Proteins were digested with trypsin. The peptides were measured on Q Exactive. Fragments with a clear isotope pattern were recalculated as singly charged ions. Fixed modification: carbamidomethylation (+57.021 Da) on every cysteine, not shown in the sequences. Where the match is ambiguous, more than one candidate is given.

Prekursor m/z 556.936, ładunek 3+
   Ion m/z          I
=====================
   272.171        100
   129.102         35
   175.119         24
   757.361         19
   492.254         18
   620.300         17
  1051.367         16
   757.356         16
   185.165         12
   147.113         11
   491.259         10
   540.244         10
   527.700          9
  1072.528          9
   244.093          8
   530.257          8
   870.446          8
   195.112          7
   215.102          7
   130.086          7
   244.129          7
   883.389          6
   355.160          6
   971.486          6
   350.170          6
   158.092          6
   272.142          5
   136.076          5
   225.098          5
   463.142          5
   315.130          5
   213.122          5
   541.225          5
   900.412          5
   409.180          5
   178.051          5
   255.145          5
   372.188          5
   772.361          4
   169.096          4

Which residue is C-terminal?
Arginine, written R.

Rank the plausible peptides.
KEDSHTTLHETTNR
Certainty: firm

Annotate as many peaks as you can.
y1-NH3 (158.092); y1 (175.119); b3-H2O (355.160); y4 (491.259); y5 (620.300); y6 (757.361); y7 (870.446); y8 (971.486); y9 (1072.528)

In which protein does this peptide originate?
Phospholipid phosphatase 1 (Plpp1, O08564), residues 260 to 273.